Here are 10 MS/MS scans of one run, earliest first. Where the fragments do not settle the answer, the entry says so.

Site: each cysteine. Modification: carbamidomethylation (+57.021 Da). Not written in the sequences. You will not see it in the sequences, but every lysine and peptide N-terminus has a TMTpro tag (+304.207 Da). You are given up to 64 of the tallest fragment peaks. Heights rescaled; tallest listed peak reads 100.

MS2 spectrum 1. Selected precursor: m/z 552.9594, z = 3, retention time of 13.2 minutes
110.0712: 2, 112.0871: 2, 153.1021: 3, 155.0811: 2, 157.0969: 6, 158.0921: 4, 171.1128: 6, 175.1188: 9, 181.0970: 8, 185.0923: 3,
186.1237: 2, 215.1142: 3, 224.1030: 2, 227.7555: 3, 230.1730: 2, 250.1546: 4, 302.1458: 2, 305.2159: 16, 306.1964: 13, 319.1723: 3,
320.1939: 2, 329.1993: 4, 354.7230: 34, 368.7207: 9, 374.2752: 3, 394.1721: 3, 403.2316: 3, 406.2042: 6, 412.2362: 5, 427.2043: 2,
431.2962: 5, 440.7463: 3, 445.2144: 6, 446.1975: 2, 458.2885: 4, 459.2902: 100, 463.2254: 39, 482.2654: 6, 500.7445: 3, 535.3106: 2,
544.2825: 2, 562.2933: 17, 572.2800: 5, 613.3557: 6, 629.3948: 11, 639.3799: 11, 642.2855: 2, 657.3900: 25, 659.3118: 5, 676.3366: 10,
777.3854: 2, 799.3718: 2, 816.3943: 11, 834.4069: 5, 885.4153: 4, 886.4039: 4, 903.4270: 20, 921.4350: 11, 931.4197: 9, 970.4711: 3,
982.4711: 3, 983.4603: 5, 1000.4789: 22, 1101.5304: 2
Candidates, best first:
1. PGPTPS[Dehydrated]GTNVGSSGR: 90%
Elemental formula: C63[13C]7H114N20[15N]2O24
Intensity explained: 70%
Backbone bonds with an ion: 12 of 14
What each peak is: y1 = 175.12, y3 = 319.17, y4 = 406.20, y5 = 463.23, y6 = 562.29, y7 = 676.34, y8 = 777.39, y9 = 834.41, y10 = 903.43, y11 = 1000.48, y11(2+) = 500.74, y12 = 1101.53, b2 = 459.29, b4 = 657.39, y1-NH3 = 158.09, y2-NH3 = 215.11, y3-NH3 = 302.15, y5-H2O = 445.21, y5-NH3 = 446.20, y6-H2O = 544.28, y7-NH3 = 659.31, y9-H2O = 816.39, y10-H2O = 885.42, y10-NH3 = 886.40, y11-H2O = 982.47, y11-NH3 = 983.46, b4-H2O = 639.38, a1 = 374.28, a2 = 431.30, a4 = 629.39, internal-GP = 155.08, internal-VG = 157.10, internal-PS[Dehydrated]G = 224.10, R-NH3 immonium = 112.09, whole tag = 305.22

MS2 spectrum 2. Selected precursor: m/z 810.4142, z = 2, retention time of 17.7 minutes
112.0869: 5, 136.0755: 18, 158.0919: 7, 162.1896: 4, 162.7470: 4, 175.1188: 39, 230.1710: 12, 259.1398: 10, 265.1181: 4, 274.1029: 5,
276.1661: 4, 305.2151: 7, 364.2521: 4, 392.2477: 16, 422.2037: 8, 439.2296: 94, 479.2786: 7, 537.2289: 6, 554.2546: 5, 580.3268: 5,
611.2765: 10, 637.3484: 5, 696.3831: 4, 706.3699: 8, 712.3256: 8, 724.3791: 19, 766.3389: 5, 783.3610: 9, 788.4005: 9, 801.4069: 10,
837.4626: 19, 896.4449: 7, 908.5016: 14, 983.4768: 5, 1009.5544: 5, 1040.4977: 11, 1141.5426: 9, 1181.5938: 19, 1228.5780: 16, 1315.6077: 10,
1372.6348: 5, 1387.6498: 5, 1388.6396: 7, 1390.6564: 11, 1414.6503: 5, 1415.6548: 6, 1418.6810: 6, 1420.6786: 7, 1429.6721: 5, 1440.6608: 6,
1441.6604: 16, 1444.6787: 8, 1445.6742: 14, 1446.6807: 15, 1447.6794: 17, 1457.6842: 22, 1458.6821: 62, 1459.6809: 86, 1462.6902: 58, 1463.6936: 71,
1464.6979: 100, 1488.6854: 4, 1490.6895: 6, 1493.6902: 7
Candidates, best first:
1. SSTGSLATGDYTR: 99%
Elemental formula: C61[13C]7H111N17[15N]2O26
Intensity explained: 42%
Backbone bonds with an ion: 12 of 12
What each peak is: y1 = 175.12, y2 = 276.17, y3 = 439.23, y4 = 554.25, y5 = 611.28, y6 = 712.33, y7 = 783.36, y8 = 896.44, y9 = 983.48, y10 = 1040.50, y11 = 1141.54, y12 = 1228.58, b1 = 392.25, b2 = 479.28, b3 = 580.33, b4 = 637.35, b5 = 724.38, b6 = 837.46, b7 = 908.50, b8 = 1009.55, b10 = 1181.59, y1-NH3 = 158.09, y2-NH3 = 259.14, y3-NH3 = 422.20, y4-NH3 = 537.23, y7-NH3 = 766.34, b5-H2O = 706.37, a1 = 364.25, a5 = 696.38, precursor-H2O(2+) = 801.41, internal-TGD = 274.10, R-NH3 immonium = 112.09, Y immonium = 136.08, whole tag = 305.22

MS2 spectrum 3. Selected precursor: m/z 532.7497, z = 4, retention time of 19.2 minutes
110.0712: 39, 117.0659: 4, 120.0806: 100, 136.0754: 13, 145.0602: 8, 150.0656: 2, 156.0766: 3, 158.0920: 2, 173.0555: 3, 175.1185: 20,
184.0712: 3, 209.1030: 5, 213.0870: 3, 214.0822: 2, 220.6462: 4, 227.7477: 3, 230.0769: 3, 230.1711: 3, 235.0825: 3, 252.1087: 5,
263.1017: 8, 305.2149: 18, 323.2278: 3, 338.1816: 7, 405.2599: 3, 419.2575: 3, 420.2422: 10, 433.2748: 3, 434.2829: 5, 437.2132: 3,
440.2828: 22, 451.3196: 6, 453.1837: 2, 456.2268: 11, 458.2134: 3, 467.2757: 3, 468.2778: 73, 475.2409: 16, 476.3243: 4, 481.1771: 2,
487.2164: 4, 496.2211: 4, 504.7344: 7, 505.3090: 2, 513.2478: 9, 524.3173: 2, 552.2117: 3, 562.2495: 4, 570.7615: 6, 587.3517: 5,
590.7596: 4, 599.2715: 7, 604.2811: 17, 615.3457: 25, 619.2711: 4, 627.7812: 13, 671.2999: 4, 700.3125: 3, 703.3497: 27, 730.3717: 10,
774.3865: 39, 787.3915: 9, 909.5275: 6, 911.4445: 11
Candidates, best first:
1. YFDGSGGN[Deamidated]NHAVEHYR: 90%
2. YFDGSGGNN[Deamidated]HAVEHYR: 5%
Elemental formula: C87[13C]7H131N25[15N]2O30
Intensity explained: 86%
Backbone bonds with an ion: 15 of 15
What each peak is for the leading candidate: y1 = 175.12, y2 = 338.18, y3 = 475.24, y4 = 604.28, y5 = 703.35, y6 = 774.39, y7 = 911.44, y7(2+) = 456.23, y8(2+) = 513.25, y9(2+) = 570.76, y10(2+) = 599.27, y11(2+) = 627.78, y12(2+) = 671.30, b1 = 468.28, b2 = 615.35, b3 = 730.37, b4 = 787.39, y1-NH3 = 158.09, y3-NH3 = 458.21, y8-NH3(2+) = 504.73, y9-NH3(2+) = 562.25, y10-NH3(2+) = 590.76, y11-NH3(2+) = 619.27, a1 = 440.28, a2 = 587.35, internal-GS-CO = 117.07, internal-GS = 145.06, internal-DG = 173.06, internal-HA = 209.10, internal-N[Deamidated]N = 230.08, internal-NH = 252.11, internal-FD = 263.10, internal-HAVE = 437.21, H immonium = 110.07, F immonium = 120.08, Y immonium = 136.08, whole tag = 305.21

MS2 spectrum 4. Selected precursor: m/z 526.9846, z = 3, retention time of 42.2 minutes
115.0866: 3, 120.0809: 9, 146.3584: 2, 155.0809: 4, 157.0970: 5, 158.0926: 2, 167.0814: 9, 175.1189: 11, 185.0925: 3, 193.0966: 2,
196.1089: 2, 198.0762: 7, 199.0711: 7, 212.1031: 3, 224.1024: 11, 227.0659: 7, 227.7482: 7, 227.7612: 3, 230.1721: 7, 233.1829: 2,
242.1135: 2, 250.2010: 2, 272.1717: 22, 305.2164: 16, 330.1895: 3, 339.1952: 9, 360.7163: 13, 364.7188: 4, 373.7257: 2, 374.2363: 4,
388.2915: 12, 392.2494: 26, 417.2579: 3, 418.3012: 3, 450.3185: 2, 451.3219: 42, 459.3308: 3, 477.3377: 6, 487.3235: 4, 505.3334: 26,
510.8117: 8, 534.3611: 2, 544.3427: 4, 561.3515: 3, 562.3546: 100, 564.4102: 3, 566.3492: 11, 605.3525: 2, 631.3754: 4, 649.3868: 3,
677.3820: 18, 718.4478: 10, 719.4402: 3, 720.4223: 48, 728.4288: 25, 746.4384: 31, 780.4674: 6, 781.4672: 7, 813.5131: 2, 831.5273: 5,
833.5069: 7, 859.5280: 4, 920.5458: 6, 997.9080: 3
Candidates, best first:
1. SLGPSLAT[Dehydrated]DK: 90%
Elemental formula: C58[13C]14H121N13[15N]4O21
Intensity explained: 70%
Backbone bonds with an ion: 9 of 9
What each peak is: y1 = 451.32, y2 = 566.35, y3 = 649.39, y4 = 720.42, y4(2+) = 360.72, y5 = 833.51, y5(2+) = 417.26, y6 = 920.55, b1 = 392.25, b2 = 505.33, b3 = 562.35, b5 = 746.44, b6 = 859.53, y3-H2O = 631.38, b2-H2O = 487.32, b3-H2O = 544.34, b5-H2O = 728.43, a2 = 477.34, a3 = 534.36, a5 = 718.45, a6 = 831.53, internal-GP = 155.08, internal-PS-CO = 157.10, internal-PS-H2O = 167.08, internal-PS = 185.09, internal-T[Dehydrated]D = 199.07, internal-GPS-H2O = 224.10, internal-GPS = 242.11, whole tag = 305.22

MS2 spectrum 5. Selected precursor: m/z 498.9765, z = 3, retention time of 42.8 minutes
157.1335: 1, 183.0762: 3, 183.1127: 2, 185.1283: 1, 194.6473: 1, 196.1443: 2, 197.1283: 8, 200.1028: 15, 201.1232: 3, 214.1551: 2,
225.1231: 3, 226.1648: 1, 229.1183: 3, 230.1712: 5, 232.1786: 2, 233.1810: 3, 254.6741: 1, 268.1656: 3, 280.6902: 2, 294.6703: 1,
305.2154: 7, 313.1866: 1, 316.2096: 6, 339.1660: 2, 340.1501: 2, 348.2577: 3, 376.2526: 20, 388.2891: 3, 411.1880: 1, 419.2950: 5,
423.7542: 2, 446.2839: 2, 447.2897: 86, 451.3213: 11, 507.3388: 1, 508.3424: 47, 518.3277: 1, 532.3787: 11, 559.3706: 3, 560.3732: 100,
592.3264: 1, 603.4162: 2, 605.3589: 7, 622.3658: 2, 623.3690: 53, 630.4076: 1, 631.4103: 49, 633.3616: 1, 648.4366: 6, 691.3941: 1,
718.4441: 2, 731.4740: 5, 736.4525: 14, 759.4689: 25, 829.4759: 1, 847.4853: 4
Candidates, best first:
1. AAIAQLN[Deamidated]GK: 99%
Elemental formula: C54[13C]14H117N13[15N]4O19
Intensity explained: 87%
Backbone bonds with an ion: 8 of 8
What each peak is: y1 = 451.32, y1(2+) = 226.16, y2 = 508.34, y2(2+) = 254.67, y3 = 623.37, y4 = 736.45, b1 = 376.25, b2 = 447.29, b3 = 560.37, b4 = 631.41, b5 = 759.47, y3-H2O = 605.36, y4-H2O = 718.44, y5-NH3 = 847.49, a1 = 348.26, a2 = 419.30, a3 = 532.38, a4 = 603.42, a5 = 731.47, internal-AI-CO = 157.13, internal-AI = 185.13, internal-AQ = 200.10, internal-LN[Deamidated]-CO = 201.12, internal-LN[Deamidated] = 229.12, internal-IAQ = 313.19, whole tag = 305.22

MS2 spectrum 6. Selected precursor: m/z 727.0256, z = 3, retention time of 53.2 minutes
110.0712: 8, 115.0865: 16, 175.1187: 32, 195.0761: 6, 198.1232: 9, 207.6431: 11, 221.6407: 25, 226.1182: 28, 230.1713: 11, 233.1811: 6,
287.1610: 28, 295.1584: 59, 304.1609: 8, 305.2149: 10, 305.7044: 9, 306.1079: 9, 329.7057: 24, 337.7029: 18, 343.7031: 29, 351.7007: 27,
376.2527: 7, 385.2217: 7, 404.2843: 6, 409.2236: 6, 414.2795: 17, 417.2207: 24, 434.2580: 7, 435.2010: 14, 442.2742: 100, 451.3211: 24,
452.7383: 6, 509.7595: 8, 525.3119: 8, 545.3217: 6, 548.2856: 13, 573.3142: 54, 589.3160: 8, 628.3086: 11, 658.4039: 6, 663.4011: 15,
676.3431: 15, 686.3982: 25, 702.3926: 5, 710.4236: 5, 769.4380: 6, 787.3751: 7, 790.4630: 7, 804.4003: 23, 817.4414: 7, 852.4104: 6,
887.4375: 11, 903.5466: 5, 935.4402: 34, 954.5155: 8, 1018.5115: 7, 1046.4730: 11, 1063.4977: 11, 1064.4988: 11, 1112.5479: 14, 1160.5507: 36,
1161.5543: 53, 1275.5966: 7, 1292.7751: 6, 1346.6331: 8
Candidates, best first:
1. HMIM[Oxidation]ANPQMQQLMER via the M+1 peak: 95%
2. HM[Oxidation]IMANPQMQQLMER via the M+1 peak: 5%
Elemental formula: C84[13C]7H153N25[15N]2O26S4
Intensity explained: 64%
Backbone bonds with an ion: 14 of 14
What each peak is for the leading candidate: y1 = 175.12, y2 = 304.16, y3 = 435.20, y4 = 548.29, y5 = 676.34, y6 = 804.40, y7 = 935.44, y8 = 1063.50, y9 = 1160.55, b1 = 442.27, b1(2+) = 221.64, b2 = 573.31, b2(2+) = 287.16, b3 = 686.40, b3(2+) = 343.70, b4(2+) = 417.22, b5(2+) = 452.74, b6 = 1018.51, b6(2+) = 509.76, y6-NH3 = 787.38, y8-NH3 = 1046.47, b4-CH4SO = 769.44, b6-CH4SO = 954.52, a1 = 414.28, a2 = 545.32, a3 = 658.40, internal-PQ-CO = 198.12, internal-PQ = 226.12, H immonium = 110.07, whole tag = 305.21, y8+i = 1064.50, y9+i = 1161.55

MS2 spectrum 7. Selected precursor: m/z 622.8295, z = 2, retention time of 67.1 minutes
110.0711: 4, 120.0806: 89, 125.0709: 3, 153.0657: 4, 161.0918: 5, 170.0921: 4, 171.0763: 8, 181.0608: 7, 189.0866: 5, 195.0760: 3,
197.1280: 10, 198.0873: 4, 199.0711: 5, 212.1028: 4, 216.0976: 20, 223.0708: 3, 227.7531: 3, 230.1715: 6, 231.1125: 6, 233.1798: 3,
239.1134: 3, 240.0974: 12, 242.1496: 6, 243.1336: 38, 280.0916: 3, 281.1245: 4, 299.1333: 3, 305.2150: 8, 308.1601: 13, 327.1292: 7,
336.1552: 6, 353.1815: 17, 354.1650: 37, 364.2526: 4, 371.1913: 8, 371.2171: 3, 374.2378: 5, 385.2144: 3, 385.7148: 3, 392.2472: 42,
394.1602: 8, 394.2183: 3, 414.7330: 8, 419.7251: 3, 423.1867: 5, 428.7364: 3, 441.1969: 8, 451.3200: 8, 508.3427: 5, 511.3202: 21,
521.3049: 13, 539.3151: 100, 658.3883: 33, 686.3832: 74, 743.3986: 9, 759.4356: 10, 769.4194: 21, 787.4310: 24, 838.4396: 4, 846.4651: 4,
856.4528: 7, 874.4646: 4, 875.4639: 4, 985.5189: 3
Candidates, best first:
1. SFFTSQ[Ammonia-loss]QL: 75%
What each peak is: y3 = 371.19, b1 = 392.25, b2 = 539.32, b3 = 686.38, b4 = 787.43, b5 = 874.46, y2-H2O = 242.15, y2-NH3 = 243.13, y3-H2O = 353.18, y3-NH3 = 354.17, y4-NH3 = 441.20, b2-H2O = 521.30, b4-H2O = 769.42, b5-H2O = 856.45, a1 = 364.25, a2 = 511.32, a3 = 658.39, a4 = 759.44, a5 = 846.47, internal-TS-CO = 161.09, internal-SQ[Ammonia-loss]-CO = 171.08, internal-SQ[Ammonia-loss]-H2O = 181.06, internal-TS = 189.09, internal-SQ[Ammonia-loss] = 199.07, internal-Q[Ammonia-loss]Q-CO = 212.10, internal-Q[Ammonia-loss]Q = 240.10, internal-SQ[Ammonia-loss]Q = 327.13, internal-FTS = 336.16, F immonium = 120.08, whole tag = 305.22, b5+i = 875.46

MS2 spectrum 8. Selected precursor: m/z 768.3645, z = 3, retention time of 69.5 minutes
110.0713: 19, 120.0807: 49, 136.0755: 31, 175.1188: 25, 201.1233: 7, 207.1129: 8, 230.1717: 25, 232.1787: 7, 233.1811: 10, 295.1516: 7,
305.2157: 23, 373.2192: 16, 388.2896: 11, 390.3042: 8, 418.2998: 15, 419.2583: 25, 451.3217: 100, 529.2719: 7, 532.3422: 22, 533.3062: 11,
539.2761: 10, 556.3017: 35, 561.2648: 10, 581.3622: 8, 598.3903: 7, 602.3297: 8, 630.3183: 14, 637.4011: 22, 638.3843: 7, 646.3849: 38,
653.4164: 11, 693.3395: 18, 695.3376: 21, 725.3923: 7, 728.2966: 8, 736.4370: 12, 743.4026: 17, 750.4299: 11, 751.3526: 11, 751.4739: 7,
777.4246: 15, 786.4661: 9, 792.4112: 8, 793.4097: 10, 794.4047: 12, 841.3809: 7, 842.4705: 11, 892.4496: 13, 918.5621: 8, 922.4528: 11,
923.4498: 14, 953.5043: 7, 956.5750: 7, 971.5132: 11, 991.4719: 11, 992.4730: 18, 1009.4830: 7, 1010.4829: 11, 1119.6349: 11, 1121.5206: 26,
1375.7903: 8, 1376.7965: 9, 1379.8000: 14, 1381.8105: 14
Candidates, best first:
1. NINMDNDLEVLTSS[Phospho]PTR: 85%
2. NINMDNDLEVLTS[Phospho]SPTR: 10%
Elemental formula: C86[13C]7H157N24[15N]2O37PS
Intensity explained: 28%
Backbone bonds with an ion: 10 of 16
What each peak is for the leading candidate: y1 = 175.12, y3 = 373.22, y6 = 728.30, y7 = 841.38, b1 = 419.26, b2 = 532.34, b3 = 646.38, b4 = 777.42, b5 = 892.45, b7 = 1121.52, y5-H3PO4 = 529.27, y6-H3PO4 = 630.32, y7-H3PO4 = 743.40, y8-H3PO4 = 842.47, y9-H3PO4 = 971.51, whole tag = 305.22

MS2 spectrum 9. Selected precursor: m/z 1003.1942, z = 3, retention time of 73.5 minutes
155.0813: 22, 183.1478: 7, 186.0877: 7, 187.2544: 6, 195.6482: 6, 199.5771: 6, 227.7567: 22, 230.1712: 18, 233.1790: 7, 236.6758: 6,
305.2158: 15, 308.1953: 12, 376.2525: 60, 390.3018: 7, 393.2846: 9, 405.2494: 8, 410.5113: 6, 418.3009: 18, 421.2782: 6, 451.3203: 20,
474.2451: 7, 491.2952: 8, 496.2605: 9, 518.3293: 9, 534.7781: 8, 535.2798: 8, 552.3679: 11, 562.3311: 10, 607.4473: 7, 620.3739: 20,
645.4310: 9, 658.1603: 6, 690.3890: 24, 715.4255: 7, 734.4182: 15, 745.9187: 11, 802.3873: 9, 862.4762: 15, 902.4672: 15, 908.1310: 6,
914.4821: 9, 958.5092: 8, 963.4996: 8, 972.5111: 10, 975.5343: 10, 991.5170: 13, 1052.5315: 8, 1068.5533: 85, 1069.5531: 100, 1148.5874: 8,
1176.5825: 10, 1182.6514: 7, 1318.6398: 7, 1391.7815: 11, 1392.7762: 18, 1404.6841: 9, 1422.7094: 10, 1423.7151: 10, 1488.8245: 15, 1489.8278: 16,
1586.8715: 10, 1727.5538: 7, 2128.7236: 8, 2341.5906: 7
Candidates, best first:
1. APFNQEGQSTGPPPLIPGLGQQGAQGR via the M+1 peak: 35%
2. APFNQEGQSTGPPPLIPGLGQQGAQ[Deamidated]GR: 15%
3. APFNQEGQSTGPPPLIPGLGQQ[Deamidated]GAQGR: 15%
4. APFNQEGQSTGPPPLIPGLGQ[Deamidated]QGAQGR: 15%
What each peak is for the leading candidate: y9 = 914.48, y11 = 1068.55, y11(2+) = 534.78, y14 = 1391.78, y15 = 1488.82, b1 = 376.25, b3 = 620.37, b4 = 734.42, b5 = 862.48, b6 = 991.52, b11-NH3 = 1404.68, internal-PPL = 308.20, internal-PPPL = 405.25, whole tag = 305.22, y11(2+)+i = 535.28, y11+i = 1069.55, y14+i = 1392.78, y15+i = 1489.83

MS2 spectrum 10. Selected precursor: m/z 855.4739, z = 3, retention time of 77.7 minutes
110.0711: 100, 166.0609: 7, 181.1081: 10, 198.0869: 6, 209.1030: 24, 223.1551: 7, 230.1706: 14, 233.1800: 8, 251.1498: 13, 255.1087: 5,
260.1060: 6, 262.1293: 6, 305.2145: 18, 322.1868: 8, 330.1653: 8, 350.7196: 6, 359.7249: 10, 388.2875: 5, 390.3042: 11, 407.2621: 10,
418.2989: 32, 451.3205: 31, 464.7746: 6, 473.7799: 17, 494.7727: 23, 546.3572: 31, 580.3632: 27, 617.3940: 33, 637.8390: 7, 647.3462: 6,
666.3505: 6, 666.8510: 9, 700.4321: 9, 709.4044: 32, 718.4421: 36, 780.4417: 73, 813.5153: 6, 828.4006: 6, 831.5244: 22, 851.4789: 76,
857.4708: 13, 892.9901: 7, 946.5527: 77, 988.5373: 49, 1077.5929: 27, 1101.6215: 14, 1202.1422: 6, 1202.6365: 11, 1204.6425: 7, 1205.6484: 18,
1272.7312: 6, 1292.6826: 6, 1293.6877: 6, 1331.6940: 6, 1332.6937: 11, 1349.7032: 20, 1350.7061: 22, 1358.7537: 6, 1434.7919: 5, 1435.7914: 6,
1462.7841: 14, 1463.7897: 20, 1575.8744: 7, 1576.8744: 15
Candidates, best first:
1. LQATLDMQSGIIHAAEEK via the M+1 peak: 90%
Elemental formula: C99[13C]14H189N25[15N]4O35S
Intensity explained: 84%
Backbone bonds with an ion: 17 of 17
What each peak is: y1 = 451.32, y2 = 580.36, y3 = 709.40, y4 = 780.44, y5 = 851.48, y6 = 988.54, y6(2+) = 494.77, y7 = 1101.62, y10 = 1358.75, b1 = 418.30, b2 = 546.36, b3 = 617.39, b4 = 718.44, b5 = 831.52, b6 = 946.55, b7 = 1077.59, b8 = 1205.65, b9 = 1292.68, b10 = 1349.70, b11 = 1462.78, b12 = 1575.87, b4-H2O = 700.43, b5-H2O = 813.52, b10-H2O = 1331.69, a1 = 390.30, a11 = 1434.79, internal-HA-CO = 181.11, internal-HA = 209.10, internal-IH-CO = 223.16, internal-IH = 251.15, internal-MQ = 260.11, internal-IHA = 322.19, internal-TLD = 330.17, H immonium = 110.07, whole tag = 305.21, b9+i = 1293.69, b10-H2O+i = 1332.69, b10+i = 1350.71, a11+i = 1435.79, b11+i = 1463.79, b12+i = 1576.87

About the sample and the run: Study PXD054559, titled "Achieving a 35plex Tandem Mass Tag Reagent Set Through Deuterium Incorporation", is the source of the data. Sample from Homo sapiens. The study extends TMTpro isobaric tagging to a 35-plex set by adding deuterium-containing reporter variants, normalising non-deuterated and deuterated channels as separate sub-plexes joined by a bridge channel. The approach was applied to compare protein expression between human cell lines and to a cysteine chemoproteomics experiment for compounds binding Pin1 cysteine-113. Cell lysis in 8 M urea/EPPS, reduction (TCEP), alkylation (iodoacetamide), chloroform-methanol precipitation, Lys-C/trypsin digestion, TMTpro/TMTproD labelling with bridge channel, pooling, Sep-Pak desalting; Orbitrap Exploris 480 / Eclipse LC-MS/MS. Experimental condition: material: cells. Enzyme: trypsin. The method of fragmentation was HCD.